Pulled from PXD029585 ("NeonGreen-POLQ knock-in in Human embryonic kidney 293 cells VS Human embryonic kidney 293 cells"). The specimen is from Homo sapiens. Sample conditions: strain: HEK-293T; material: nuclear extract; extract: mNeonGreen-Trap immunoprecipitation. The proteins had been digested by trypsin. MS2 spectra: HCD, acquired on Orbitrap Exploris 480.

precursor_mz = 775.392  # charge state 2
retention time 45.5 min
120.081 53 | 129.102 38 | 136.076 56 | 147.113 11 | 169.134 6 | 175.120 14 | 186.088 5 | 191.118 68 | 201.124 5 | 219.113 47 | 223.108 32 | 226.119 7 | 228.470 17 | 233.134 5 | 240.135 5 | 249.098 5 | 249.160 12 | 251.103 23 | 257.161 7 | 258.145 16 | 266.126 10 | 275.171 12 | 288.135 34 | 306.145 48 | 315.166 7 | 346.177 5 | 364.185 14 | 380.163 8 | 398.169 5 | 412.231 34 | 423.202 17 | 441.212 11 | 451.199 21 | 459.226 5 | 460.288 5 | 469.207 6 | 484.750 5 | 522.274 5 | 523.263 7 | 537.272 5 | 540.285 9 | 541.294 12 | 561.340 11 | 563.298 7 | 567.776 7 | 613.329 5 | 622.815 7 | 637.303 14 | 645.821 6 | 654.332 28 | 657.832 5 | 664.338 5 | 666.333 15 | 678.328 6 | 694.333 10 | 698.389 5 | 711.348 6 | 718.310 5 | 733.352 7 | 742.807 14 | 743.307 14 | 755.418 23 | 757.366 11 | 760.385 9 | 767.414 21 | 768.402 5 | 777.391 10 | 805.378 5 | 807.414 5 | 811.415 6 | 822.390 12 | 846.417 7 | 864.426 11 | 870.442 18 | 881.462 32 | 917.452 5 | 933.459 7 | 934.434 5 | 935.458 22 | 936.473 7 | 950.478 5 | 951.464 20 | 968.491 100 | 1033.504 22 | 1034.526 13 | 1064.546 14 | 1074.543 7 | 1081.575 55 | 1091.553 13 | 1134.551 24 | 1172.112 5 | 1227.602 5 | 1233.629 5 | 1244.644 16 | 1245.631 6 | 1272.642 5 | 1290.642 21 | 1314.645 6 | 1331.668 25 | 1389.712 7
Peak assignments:
ion	m/z
y1 +K	147.11
y2 +Q	275.17
y3 +H	412.23
y4 +Q	540.29
y5 +N	654.33
y6 +L	767.41
y7 +N	881.46
y8 +S	968.49
y8++	484.75
y9 +L	1081.58
y9++	541.29
y10 +Y	1244.64
y11 +S	1331.67
y11++	666.33
b2 +AF	219.11
b3 +S	306.15
b4 +Y	469.21
y1-H2O	129.10
y2-H2O	257.16
y2-NH3	258.15
y4-H2O	522.27
y4-NH3	523.26
y5-NH3	637.30
y7-NH3	864.43
y8-H2O	950.48
y8-NH3	951.46
y9-NH3	1064.55
y10-NH3	1227.60
y11-NH3	1314.65
y11-NH3++	657.83
b3-H2O	288.14
b4-H2O	451.20
a2	191.12
a4	441.21
internal-LS	201.12
internal-SY-CO	223.11
internal-SY	251.10
internal-QH	266.13
internal-LSN	315.17
internal-SYL-H2O	346.18
internal-SYL	364.19
internal-FSY-H2O	380.16
internal-FSY	398.17
immonium F	120.08
immonium Y	136.08
Peptide call: AFSYLSNLNQHQK - high, 99%
PTMs: none
Chemical formula: C69H104N20O21
Theoretical neutral mass: 1548.7685 Da
Share of listed intensity explained: 66%
Backbone bonds with an ion: 11 of 12
Precursor neutral mass: 1548.769 Da